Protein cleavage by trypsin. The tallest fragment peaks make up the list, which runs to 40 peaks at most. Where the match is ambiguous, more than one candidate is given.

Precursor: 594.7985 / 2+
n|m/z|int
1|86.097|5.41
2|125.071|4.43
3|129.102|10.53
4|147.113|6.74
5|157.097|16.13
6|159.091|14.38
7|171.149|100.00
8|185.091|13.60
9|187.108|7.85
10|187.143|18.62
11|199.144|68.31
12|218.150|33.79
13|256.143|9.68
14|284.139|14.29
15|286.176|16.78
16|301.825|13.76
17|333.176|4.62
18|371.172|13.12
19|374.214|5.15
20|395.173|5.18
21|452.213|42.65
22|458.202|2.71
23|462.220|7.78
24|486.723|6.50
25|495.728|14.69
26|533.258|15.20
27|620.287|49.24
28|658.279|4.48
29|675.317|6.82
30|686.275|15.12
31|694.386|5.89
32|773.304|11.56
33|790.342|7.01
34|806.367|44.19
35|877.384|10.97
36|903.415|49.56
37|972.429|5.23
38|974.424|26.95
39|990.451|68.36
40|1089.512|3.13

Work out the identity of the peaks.
129.102,y1-H2O
147.113,y1
157.097,internal SP-CO
159.091,imm. W
171.149,a2
185.091,internal SP
187.108,internal VS
199.144,b2
218.150,y2
256.143,internal PW-CO
284.139,internal PW
286.176,b3
333.176,y3
371.172,internal SPW
395.173,y7-NH3(2+)
452.213,y8(2+)
458.202,internal SPWS
462.220,y4
486.723,y9-H2O(2+)
495.728,y9(2+)
533.258,y5
620.287,y6
686.275,internal PWSAED
806.367,y7
903.415,y8
990.451,y9
1089.512,y10

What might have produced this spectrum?
#1 VVSPWSAEDAK (99%)

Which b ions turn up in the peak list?
b2 and b3.

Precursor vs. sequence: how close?
Error in ppm: +0.2 (calculated m/z 594.7984).

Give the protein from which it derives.
Pyruvate dehydrogenase E1 component subunit beta (SMACR_01215, A0A8S8ZN94), residues 193 to 203.

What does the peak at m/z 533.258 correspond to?
m/z 533.258: y5, the last 5 residues (AEDAK), charge 1+.